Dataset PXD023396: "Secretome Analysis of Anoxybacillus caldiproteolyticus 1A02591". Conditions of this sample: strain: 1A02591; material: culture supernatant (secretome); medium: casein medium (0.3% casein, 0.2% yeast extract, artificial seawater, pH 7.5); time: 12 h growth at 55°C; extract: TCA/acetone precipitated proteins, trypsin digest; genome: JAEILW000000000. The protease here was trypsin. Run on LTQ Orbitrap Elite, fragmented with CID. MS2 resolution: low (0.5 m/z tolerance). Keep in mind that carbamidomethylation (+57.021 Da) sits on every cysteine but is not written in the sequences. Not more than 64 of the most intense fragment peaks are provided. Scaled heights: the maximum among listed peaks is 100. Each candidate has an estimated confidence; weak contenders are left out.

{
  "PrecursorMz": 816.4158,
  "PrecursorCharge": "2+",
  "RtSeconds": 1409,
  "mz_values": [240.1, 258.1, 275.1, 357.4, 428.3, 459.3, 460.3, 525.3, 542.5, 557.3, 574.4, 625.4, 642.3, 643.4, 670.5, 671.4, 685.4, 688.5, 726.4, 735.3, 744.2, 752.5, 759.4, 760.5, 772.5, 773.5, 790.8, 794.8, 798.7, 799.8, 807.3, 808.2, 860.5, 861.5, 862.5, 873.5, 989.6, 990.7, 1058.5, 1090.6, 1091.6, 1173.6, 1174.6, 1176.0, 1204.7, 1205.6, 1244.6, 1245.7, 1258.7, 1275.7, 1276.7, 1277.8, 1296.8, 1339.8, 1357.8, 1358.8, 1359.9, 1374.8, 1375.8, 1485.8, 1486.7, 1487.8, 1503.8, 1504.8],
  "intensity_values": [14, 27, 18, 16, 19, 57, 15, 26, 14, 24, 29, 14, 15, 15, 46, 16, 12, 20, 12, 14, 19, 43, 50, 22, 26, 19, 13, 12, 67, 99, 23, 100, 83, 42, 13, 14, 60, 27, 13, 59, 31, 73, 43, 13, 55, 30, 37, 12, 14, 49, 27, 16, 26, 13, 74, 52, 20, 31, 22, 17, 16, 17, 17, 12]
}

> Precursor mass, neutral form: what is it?
Using (m/z − 1.00728) × 2, the mass is 1630.817 Da.

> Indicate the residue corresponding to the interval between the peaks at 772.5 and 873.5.
The residue mass of threonine (T) is 101.0, which matches the gap of 101.0.

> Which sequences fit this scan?
KEVANTETGQDAIQK
ID confidence: 99%
Close rivals: none in contention

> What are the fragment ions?
m/z 258.1: b2
m/z 275.1: y2
m/z 357.4: b3
m/z 428.3: b4
m/z 459.3: y4
m/z 460.3: y4 iso1
m/z 525.3: b5-NH3
m/z 557.3: y5-NH3
m/z 574.4: y5
m/z 625.4: b6-H2O
m/z 643.4: b6
m/z 685.4: y6-NH3
m/z 752.5: y14++
m/z 759.4: y7
m/z 760.5: y7 iso1
m/z 772.5: b7
m/z 807.3: precursor-H2O++
m/z 860.5: y8
m/z 861.5: y8 iso1
m/z 873.5: b8
m/z 989.6: y9
m/z 990.7: y9 iso1
m/z 1058.5: b10
m/z 1090.6: y10
m/z 1091.6: y10 iso1
m/z 1173.6: b11
m/z 1174.6: b11 iso1
m/z 1204.7: y11
m/z 1205.6: y11 iso1
m/z 1244.6: b12
m/z 1245.7: b12 iso1
m/z 1258.7: y12-NH3
m/z 1275.7: y12
m/z 1276.7: y12 iso1
m/z 1339.8: b13-H2O
m/z 1357.8: b13
m/z 1358.8: b13 iso1
m/z 1374.8: y13
m/z 1375.8: y13 iso1
m/z 1485.8: b14
m/z 1503.8: y14
m/z 1504.8: y14 iso1

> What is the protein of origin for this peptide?
Large ribosomal subunit protein bL17 (rplQ, A0A7V9ZAB0), residues 68 to 82.